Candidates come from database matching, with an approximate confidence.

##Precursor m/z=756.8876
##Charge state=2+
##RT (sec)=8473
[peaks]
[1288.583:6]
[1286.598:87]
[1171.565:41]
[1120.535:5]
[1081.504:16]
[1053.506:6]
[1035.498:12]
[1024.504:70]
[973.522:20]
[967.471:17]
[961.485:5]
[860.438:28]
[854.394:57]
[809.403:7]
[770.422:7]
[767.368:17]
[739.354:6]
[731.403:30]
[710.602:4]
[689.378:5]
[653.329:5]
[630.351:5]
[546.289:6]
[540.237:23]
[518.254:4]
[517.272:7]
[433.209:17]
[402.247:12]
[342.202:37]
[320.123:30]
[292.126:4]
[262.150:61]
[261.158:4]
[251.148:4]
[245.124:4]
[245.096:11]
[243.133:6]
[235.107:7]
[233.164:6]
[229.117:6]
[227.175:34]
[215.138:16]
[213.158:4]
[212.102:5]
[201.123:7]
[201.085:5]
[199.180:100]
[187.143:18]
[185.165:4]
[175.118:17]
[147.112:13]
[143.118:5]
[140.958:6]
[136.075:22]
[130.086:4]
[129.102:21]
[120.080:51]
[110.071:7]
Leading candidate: IIDFGLSNIYDSR
Confidence: weak
Other contenders: IIDFGLSNLYDSR, weak
The I/L forms fit the peaks equally well.
Precursor neutral mass: 1511.761 Da
Annotated peaks under the best match:
immonium F	120.080
immonium Y	136.075
y1	175.118
a2	199.180
int LS	201.123
b2	227.175
int ID	229.117
y2-NH3	245.124
y2	262.150
int DFG	320.123
b3	342.202
int IDFG	433.209
y4	540.237
b5	546.289
y5	653.329
y6	767.368
y7	854.394
b8	860.438
y8	967.471
b9	973.522
y9	1024.504
y10	1171.565
y11	1286.598

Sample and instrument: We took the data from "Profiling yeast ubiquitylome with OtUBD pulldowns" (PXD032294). Source organism: Saccharomyces cerevisiae. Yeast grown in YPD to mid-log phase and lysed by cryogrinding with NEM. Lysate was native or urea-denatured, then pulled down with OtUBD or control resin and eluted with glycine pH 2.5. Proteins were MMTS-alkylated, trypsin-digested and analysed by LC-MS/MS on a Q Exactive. Proteolytic enzyme: trypsin. Mass spectrometer used: Q Exactive.